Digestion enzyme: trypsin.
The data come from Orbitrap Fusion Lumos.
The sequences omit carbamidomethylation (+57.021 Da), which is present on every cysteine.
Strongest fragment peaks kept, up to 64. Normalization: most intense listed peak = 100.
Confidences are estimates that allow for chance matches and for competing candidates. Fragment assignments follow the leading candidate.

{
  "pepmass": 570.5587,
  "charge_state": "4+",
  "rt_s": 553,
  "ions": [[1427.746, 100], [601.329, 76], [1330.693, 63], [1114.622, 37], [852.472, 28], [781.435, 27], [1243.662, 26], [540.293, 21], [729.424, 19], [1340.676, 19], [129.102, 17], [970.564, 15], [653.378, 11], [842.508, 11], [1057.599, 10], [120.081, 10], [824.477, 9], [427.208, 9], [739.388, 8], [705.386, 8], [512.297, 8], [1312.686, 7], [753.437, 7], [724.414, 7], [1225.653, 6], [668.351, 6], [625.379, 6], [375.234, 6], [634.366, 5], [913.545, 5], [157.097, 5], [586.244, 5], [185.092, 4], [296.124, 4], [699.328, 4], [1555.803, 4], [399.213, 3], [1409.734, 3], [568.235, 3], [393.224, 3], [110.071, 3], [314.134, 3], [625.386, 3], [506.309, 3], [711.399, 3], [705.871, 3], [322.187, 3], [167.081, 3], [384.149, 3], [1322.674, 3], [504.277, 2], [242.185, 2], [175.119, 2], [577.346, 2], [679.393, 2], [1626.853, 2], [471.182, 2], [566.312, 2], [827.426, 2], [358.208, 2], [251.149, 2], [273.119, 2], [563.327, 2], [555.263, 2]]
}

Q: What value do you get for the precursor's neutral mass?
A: Multiplying (m/z − 1.00728) by 4 gives a neutral mass of 2278.206 Da.

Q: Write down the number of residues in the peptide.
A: Residues: 23.

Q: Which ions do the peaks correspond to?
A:
110.071 → immonium H
120.081 → immonium F
157.097 → PS-28 internal
167.081 → PS-18 internal
175.119 → y1
185.092 → PS internal
242.185 → LK internal
251.149 → HL internal
273.119 → GSGA internal
296.124 → PSE-18 internal
314.134 → PSE internal
322.187 → AHL internal
358.208 → y3-17
375.234 → y3
393.224 → AAHL internal
399.213 → a4
427.208 → b4
504.277 → y4
512.297 → a5
540.293 → b5
601.329 → y5
625.379 → a6
653.378 → b6
724.414 → b7
729.424 → y6
753.437 → a8
781.435 → b8
824.477 → a9
842.508 → y7
852.472 → b9
913.545 → y8
970.564 → y9
1057.599 → y10
1114.622 → y11
1225.653 → y12-18
1243.662 → y12
1312.686 → y13-18
1330.693 → y13
1409.734 → y14-18
1427.746 → y14
1555.803 → y16
1626.853 → y17

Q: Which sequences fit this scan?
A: FAAHLIAGAPSEGSGALKPELSR
P(correct): 99%
Other candidates: none

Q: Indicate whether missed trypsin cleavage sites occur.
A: None present.

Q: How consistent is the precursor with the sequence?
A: Theoretical m/z = 570.5590, thus error = -0.6 ppm.

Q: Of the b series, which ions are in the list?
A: b4, b5, b6, b7, b8 and b9.